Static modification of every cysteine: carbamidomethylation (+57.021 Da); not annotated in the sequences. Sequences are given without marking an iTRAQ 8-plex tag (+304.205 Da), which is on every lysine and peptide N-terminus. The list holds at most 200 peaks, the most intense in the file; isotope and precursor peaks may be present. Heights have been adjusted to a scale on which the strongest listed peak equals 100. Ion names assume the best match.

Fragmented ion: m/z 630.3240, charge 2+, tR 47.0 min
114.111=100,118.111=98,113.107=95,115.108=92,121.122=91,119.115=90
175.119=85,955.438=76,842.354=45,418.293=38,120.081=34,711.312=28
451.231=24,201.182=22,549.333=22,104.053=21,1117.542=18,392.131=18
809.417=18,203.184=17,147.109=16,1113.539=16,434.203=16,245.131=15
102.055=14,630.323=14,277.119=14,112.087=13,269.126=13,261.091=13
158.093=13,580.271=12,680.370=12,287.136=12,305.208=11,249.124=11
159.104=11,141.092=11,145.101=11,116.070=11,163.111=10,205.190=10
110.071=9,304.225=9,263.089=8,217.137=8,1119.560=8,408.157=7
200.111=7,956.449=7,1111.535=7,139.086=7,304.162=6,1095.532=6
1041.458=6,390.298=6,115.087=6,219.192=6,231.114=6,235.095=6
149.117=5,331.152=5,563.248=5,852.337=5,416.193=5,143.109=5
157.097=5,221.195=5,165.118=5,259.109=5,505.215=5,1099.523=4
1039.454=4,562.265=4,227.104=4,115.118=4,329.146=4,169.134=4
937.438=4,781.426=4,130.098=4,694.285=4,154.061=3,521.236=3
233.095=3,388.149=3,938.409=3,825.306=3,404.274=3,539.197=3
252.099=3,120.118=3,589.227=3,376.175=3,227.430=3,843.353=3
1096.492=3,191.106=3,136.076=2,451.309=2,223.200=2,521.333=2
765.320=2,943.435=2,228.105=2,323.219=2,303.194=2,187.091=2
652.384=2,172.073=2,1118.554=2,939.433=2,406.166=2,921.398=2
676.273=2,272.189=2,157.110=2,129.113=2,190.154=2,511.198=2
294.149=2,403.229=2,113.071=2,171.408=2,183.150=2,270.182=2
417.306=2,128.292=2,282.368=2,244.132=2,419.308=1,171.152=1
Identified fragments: tag reporter 114.111 | tag reporter 118.111 | tag reporter 113.107 | tag reporter 115.108 | tag reporter 121.122 | tag reporter 119.115 | y1 175.119 | y6 842.354 | b1 418.293 | y5 711.312 | y3 451.231 | b2 549.333 | immonium M 104.053 | internal MME 392.131 | b4 809.417 | y3-NH3 434.203 | immonium E 102.055 | p(2+) 630.323 | immonium R-NH3 112.087 | y1-NH3 158.093 | y4 580.271 | b3 680.370 | y2-NH3 287.136 | internal MEF 408.157 | y2 304.162 | a1 390.298 | y4-NH3 563.248 | y4-H2O 562.265 | tag reporter 115.118 | a4 781.426 | y5-NH3 694.285 | internal MMEF 539.197 | tag reporter 120.118 | y6 13C 843.353 | a2 521.333 | a3 652.384 | immonium R 129.113
Putative IDs:
* IMMEFER 99%
Molecular formula: C48[13C]7H90N13[15N]O15S2 | Theoretical neutral mass: 1258.6357 Da | Bonds covered: 6 of 6 | Organism: Capra hircus | Precursor neutral mass: 1258.633 Da | Order not fixed by the main ion series: none

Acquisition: The sample material stems from Capra hircus. Ovarian proteins extracted, trypsin digested, iTRAQ labelled and pooled; Easy-nLC 1200 C18 nano-LC (60 min gradient) coupled to Orbitrap Exploris 480, nano-ESI positive, data-dependent acquisition with HCD. Experimental condition: strain: Anhui white goat; material: ovary; itraq mix: prepubertal and pubertal ovaries. Cleavage enzyme: trypsin.